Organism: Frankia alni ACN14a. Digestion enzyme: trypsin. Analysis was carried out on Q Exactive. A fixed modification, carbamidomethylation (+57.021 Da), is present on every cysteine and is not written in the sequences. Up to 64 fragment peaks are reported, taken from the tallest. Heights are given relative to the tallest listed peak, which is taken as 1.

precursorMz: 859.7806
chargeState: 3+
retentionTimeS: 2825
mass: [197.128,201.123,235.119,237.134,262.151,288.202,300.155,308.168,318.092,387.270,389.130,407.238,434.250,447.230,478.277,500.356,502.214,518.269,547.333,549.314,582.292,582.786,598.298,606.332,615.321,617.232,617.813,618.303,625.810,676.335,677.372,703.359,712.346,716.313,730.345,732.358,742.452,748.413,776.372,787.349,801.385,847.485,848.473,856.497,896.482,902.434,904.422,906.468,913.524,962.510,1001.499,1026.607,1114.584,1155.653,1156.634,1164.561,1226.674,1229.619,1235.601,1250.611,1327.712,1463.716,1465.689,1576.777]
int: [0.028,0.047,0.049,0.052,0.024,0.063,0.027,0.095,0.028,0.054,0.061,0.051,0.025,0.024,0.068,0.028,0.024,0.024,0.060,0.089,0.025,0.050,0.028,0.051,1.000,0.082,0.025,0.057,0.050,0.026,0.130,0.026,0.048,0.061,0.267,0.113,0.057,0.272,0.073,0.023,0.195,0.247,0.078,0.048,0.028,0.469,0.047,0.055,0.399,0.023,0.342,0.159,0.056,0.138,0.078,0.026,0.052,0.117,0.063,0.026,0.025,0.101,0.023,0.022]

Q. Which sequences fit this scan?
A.
1) KAPHLPFDQTDTAELGNNQLVIR 90%

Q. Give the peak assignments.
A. 288.202 y2+, 300.155 int(ELG), 387.270 y3+, 434.250 b4+, 500.356 y4+, 547.333 b5+, 625.810 b11++, 676.335 b12++, 742.452 y6+, 776.372 b14++, 856.497 y7+, 896.482 y8-NH3+, 906.468 b8+, 913.524 y8+, 1026.607 y9+, 1155.653 y10+, 1226.674 y11+, 1250.611 b11+, 1327.712 y12+
Likely also present: VHAVAAGAAVNSDALDIVTADPAGQSR, 3+, precursor 859.44. Ions: 237.134 b2+, 262.151 y2+, 308.168 b3+, 407.238 b4+, 447.230 y4+, 478.277 b5+, 518.269 y5+, 549.314 b6+, 606.332 b7+, 615.321 y6+, 677.372 b8+, 730.345 y7+, 748.413 b9+, 801.385 y8+, 902.434 y9+, 1001.499 y10+, 1114.584 y11+